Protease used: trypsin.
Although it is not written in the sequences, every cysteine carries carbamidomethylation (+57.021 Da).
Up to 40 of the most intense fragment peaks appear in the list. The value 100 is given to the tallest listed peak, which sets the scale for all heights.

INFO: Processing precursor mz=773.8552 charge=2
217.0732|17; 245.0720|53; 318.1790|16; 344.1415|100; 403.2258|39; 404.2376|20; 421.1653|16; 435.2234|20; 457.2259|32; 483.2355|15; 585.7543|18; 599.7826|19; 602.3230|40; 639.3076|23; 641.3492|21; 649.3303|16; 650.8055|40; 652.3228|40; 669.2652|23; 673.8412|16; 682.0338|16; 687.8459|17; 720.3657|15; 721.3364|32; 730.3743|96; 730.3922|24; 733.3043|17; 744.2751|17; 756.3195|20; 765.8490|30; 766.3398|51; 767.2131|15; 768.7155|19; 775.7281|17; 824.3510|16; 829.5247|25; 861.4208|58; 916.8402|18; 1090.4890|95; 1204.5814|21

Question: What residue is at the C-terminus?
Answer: Arginine [R].

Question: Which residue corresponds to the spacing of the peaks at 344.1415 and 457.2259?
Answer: They sit 113.0844 apart, and that matches leucine or isoleucine (L/I) (residue mass 113.0841).

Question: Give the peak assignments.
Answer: 245.07 = b(2) | 344.14 = b(3) | 403.23 = y(3) | 457.23 = b(4) | 602.32 = y(5) | 669.27 = b(6)-NH3 | 730.39 = y(6) | 861.42 = y(7) | 1090.49 = y(9)

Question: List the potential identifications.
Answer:
- DEVIDNMQQALDR (0.99)

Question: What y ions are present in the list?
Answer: y3, y5, y6, y7 and y9.

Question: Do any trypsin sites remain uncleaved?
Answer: None.

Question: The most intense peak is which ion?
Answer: That's b(3) at m/z 344.1415, in other words the first 3 residues (DEV), charge 1+.